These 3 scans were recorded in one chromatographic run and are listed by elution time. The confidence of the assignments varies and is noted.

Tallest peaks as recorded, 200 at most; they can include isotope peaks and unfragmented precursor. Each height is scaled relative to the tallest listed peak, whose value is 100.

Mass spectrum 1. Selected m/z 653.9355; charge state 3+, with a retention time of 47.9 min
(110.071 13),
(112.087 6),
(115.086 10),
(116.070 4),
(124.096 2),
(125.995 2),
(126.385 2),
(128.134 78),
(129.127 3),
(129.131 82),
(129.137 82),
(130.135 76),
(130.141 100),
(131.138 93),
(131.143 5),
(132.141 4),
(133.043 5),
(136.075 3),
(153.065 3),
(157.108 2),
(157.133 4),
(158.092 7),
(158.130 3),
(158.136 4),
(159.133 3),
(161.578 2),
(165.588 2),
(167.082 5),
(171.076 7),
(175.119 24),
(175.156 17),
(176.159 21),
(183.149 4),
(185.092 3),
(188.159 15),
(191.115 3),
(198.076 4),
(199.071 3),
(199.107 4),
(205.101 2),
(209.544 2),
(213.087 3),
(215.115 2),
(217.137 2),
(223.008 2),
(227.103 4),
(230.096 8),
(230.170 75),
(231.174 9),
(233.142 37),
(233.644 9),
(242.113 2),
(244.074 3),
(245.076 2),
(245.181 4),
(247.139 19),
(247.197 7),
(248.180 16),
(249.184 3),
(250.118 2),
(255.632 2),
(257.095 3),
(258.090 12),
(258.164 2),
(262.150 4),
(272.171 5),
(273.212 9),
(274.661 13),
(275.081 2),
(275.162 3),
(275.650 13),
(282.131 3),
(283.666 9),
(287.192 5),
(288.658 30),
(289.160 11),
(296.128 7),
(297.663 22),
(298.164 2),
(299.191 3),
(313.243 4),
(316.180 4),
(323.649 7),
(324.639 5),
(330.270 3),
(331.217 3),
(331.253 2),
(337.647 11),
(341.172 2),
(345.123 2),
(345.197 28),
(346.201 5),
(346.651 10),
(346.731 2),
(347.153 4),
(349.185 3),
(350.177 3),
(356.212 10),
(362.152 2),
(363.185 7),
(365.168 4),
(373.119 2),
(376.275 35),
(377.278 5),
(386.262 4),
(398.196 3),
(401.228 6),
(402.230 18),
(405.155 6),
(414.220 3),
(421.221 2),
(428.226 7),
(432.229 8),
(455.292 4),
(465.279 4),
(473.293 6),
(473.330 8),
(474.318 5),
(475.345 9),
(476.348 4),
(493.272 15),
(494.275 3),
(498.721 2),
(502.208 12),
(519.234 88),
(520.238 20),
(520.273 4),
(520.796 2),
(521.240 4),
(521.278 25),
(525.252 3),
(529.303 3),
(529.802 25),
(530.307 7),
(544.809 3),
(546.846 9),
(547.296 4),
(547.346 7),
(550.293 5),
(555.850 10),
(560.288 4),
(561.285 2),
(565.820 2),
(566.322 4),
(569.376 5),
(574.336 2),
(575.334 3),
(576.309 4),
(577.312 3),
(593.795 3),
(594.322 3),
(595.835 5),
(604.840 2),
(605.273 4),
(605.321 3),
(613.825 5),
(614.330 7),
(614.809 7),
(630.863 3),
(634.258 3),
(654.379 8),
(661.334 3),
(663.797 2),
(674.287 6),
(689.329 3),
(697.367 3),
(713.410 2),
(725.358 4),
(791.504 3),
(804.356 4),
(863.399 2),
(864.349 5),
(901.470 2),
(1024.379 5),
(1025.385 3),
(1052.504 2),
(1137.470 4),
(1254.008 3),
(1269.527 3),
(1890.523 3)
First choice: [TMT6plex]-GS[Phospho]HTMLC[Carbamidomethyl]TEDPC[Carbamidomethyl]SR (prob. 99%)
Elemental formula: C71[13C]4H124N22[15N]O30PS3 | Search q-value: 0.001 | Organism: Homo sapiens | Neutral mass: 1958.785 Da
Identified fragments: 110.071 immonium H | 112.087 immonium R-NH3 | 128.134 reporter | 129.127 reporter | 129.131 reporter | 129.137 reporter | 130.135 reporter | 130.141 reporter | 131.138 reporter | 131.143 reporter | 132.141 reporter isotope | 133.043 immonium C(cam) | 157.108 y1-H2O | 158.092 y1-NH3 | 175.119 y1 | 230.170 cleaved tag | 231.174 cleaved tag isotope | 247.139 b3-H3PO4++ | 262.150 y2 | 287.192 b1 | 296.128 b3++ | 297.663 b4-H3PO4++ | 298.164 b4-H3PO4++ isotope | 337.647 b4-H2O++ | 345.123 int PC[Carbamidomethyl]S | 346.651 b4++ | 347.153 b4++ isotope | 356.212 b2-H3PO4 | 363.185 b5-H3PO4++ | 373.119 int DPC[Carbamidomethyl] | 405.155 y3-NH3 | 493.272 b3-H3PO4 | 494.275 b3-H3PO4 isotope | 502.208 y4-NH3 | 519.234 y4 | 520.238 y4 isotope | 521.240 y4 2nd isotope | 594.322 b4-H3PO4 | 634.258 y5 | 674.287 b4-H2O | 725.358 b5-H3PO4 | 864.349 y7 | 1024.379 y8 | 1025.385 y8 isotope | 1137.470 y9

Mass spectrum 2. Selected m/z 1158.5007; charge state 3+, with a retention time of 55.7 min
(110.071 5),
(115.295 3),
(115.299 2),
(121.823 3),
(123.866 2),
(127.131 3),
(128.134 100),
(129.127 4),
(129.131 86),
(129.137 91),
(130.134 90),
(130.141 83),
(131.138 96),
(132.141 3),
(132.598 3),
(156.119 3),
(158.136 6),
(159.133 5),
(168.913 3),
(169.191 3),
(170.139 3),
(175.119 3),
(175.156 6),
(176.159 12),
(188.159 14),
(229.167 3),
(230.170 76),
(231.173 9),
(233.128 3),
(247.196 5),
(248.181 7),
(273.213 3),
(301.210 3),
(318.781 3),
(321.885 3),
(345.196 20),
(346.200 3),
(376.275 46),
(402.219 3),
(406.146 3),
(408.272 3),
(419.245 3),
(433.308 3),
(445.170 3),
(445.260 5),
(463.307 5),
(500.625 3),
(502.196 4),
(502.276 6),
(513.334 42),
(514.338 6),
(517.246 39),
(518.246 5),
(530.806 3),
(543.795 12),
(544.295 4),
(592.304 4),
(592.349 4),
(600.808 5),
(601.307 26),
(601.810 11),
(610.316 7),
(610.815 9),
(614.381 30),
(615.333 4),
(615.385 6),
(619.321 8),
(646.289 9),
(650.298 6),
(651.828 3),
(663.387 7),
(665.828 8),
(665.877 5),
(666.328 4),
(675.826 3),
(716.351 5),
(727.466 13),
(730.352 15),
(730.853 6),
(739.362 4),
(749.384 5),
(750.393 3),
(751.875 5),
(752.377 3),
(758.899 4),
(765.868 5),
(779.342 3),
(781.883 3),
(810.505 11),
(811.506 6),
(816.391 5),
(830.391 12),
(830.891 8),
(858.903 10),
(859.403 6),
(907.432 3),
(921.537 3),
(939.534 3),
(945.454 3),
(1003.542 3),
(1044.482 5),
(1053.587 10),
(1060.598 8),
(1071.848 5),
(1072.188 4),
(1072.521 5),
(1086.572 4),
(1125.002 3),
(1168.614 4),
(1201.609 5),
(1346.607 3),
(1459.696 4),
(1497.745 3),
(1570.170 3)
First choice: [TMT6plex]-DGDEK[TMT6plex]T[Phospho]DEEAEGPY[Phospho]SDNEM[Oxidation]LTHK[TMT6plex] (prob. 55%) or [TMT6plex]-DGDEK[TMT6plex]T[Phospho]DEEAEGPYS[Phospho]DNEM[Oxidation]LTHK[TMT6plex] (prob. 45%)
These differ only in where the modification sits.
Organism: Homo sapiens | Neutral mass: 3472.480 Da
Identified fragments (first sequence): 110.071 immonium H | 127.131 reporter | 128.134 reporter | 129.127 reporter | 129.131 reporter | 129.137 reporter | 130.134 reporter | 130.141 reporter | 131.138 reporter | 132.141 reporter isotope | 230.170 cleaved tag | 231.173 cleaved tag isotope | 345.196 b1 | 346.200 b1 isotope | 376.275 y1 | 402.219 b2 | 502.276 b5++ | 513.334 y2 | 514.338 y2 isotope | 517.246 b3 | 518.246 b3 isotope | 543.795 b6-H3PO4++ | 544.295 b6-H3PO4++ isotope | 601.307 b7-H3PO4++ | 601.810 b7-H3PO4++ isotope | 614.381 y3 | 615.385 y3 isotope | 646.289 b4 | 650.298 b7++ | 665.828 b8-H3PO4++ | 666.328 b8-H3PO4++ isotope | 727.466 y4 | 730.352 b9-H3PO4++ | 730.853 b9-H3PO4++ isotope | 765.868 b10-H3PO4++ | 779.342 b9++ | 810.505 y5-CH4SO | 811.506 y5-CH4SO isotope | 830.391 b11-H3PO4++ | 830.891 b11-H3PO4++ isotope | 858.903 b12-H3PO4++ | 859.403 b12-H3PO4++ isotope | 907.432 b13-H3PO4++ | 1003.542 b5 | 1053.587 y7-CH4SO | 1086.572 b6-H3PO4 | 1168.614 y8-CH4SO | 1201.609 b7-H3PO4 | 1459.696 b9-H3PO4

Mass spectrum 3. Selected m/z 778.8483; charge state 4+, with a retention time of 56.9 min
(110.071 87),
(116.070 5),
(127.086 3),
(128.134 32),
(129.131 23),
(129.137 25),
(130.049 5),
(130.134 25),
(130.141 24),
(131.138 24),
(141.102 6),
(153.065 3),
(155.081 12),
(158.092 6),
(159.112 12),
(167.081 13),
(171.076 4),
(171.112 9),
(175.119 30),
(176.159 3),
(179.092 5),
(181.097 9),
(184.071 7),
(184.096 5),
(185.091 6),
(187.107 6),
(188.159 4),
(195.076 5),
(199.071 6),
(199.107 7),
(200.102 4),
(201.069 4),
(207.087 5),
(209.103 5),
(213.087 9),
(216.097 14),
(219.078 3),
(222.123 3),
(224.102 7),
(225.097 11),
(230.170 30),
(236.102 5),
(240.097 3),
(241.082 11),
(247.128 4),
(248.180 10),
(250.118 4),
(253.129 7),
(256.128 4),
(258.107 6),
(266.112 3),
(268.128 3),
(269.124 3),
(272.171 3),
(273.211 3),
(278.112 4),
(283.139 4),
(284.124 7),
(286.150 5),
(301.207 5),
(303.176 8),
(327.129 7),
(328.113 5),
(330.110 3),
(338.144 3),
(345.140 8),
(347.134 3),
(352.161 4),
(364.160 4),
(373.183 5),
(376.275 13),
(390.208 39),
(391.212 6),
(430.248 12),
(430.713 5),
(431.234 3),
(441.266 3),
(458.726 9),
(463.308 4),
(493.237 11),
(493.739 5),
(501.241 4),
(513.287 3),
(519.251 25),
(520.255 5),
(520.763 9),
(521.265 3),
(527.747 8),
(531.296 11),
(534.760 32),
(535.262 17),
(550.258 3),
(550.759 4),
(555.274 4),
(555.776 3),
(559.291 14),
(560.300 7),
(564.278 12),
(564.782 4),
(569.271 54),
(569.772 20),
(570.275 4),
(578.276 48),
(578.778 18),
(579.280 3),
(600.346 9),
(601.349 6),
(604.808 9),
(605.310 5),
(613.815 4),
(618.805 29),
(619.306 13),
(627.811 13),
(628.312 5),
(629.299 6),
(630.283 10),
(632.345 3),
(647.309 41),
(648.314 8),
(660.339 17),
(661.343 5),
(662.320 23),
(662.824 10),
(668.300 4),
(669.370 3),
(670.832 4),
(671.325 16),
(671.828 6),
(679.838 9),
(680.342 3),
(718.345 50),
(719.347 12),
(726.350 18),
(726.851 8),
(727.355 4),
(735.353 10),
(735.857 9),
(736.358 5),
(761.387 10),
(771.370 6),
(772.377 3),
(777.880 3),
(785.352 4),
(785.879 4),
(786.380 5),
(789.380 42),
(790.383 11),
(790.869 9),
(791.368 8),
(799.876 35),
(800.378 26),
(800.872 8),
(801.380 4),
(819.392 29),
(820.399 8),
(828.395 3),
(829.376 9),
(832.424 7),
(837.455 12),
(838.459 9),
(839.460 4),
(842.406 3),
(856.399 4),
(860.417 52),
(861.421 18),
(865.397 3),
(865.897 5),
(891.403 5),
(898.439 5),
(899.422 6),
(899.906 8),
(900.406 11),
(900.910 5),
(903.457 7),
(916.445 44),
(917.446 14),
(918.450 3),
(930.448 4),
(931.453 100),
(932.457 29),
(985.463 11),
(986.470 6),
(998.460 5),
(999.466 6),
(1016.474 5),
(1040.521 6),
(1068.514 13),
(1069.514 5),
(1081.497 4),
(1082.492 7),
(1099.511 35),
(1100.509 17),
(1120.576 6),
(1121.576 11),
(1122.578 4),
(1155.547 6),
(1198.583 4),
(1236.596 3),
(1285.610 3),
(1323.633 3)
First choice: [TMT6plex]-AETEEAAHSVSQEMSVNS[Phospho]PTAQESQR (prob. 99%)
Elemental formula: C119[13C]4H200N36[15N]O53PS | Organism: Homo sapiens | Neutral mass: 3111.364 Da
Identified fragments: 110.071 immonium H | 128.134 reporter | 129.131 reporter | 129.137 reporter | 130.134 reporter | 130.141 reporter | 131.138 reporter | 158.092 y1-NH3 | 159.112 int SV-CO | 171.112 int PT-CO | 175.119 y1 | 181.097 int PT-H2O | 187.107 int SV | 199.107 int PT | 200.102 int AQ | 201.069 int MS-H2O | 207.087 int HS-H2O | 209.103 int AH | 216.097 int SQ | 219.078 int MS | 225.097 int HS | 230.170 cleaved tag | 240.097 int QE-H2O | 258.107 int QE | 273.211 a1 | 286.150 y2-NH3 | 301.207 b1 | 303.176 y2 | 327.129 int SQE-H2O | 345.140 int SQE | 373.183 y3-NH3 | 390.208 y3 | 391.212 y3 isotope | 430.248 b2 | 458.726 y8++ | 493.237 y9-H3PO4++ | 493.739 y9-H3PO4++ isotope | 501.241 y4-H2O | 513.287 b3-H2O | 519.251 y4 | 520.255 y4 isotope | 531.296 b3 | 534.760 b8++ | 535.262 b8++ isotope | 550.258 y10-H3PO4++ | 550.759 y10-H3PO4++ isotope | 569.271 b9-H2O++ | 569.772 b9-H2O++ isotope | 570.275 b9-H2O++ 2nd isotope | 578.276 b9++ | 578.778 b9++ isotope | 579.280 b9++ 2nd isotope | 618.805 b10-H2O++ | 619.306 b10-H2O++ isotope | 627.811 b10++ | 628.312 b10++ isotope | 629.299 y5-H2O | 630.283 y5-NH3 | 632.345 a4 | 647.309 y5 | 648.314 y5 isotope | 660.339 b4 | 661.343 b4 isotope | 662.320 b11-H2O++ | 662.824 b11-H2O++ isotope | 671.325 b11++ | 671.828 b11++ isotope | 718.345 y6 | 719.347 y6 isotope | 726.350 b12-H2O++ | 726.851 b12-H2O++ isotope | 727.355 b12-H2O++ 2nd isotope | 735.353 b12++ | 735.857 b12++ isotope | 736.358 b12++ 2nd isotope | 761.387 a5 | 771.370 b5-H2O | 772.377 b5-H2O isotope | 789.380 b5 | 790.383 b5 isotope | 790.869 b13-H2O++ | 791.368 b13-H2O++ isotope | 799.876 b13++ | 800.378 b13++ isotope | 819.392 y7 | 820.399 y7 isotope | 832.424 a6 | 842.406 b6-H2O | 860.417 b6 | 861.421 b6 isotope | 865.397 b14++ | 865.897 b14++ isotope | 898.439 y8-H2O | 899.422 y8-NH3 | 899.906 b15-H2O++ | 900.406 b15-NH3++ | 900.910 b15-NH3++ isotope | 903.457 a7 | 916.445 y8 | 917.446 y8 isotope | 918.450 y8 2nd isotope | 931.453 b7 | 932.457 b7 isotope | 985.463 y9-H3PO4 | 986.470 y9-H3PO4 isotope | 1040.521 a8 | 1068.514 b8 | 1069.514 b8 isotope | 1099.511 y10-H3PO4 | 1100.509 y10-H3PO4 isotope | 1155.547 b9 | 1198.583 y11-H3PO4 | 1236.596 b10-H2O | 1285.610 y12-H3PO4 | 1323.633 b11-H2O

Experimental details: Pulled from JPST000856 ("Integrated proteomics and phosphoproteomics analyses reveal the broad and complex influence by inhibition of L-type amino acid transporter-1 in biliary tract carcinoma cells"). Sample from Homo sapiens. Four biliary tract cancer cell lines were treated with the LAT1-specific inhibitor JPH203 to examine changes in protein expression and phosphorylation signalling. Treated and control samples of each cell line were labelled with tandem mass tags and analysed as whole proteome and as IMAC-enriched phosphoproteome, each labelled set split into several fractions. Cells treated with JPH203 for 1 day; proteins digested, TMT-labelled, phosphopeptides enriched by immobilized metal affinity chromatography (IMAC) or whole proteome analysed; fractionated; LC-MS/MS on Q Exactive with MS2-based TMT quantitation. Conditions of this sample: strain: KKU-213; material: biliary tract cancer cells; extract: IMAC phosphopeptide enrichment. Proteolysis: trypsin. Recorded on Q Exactive.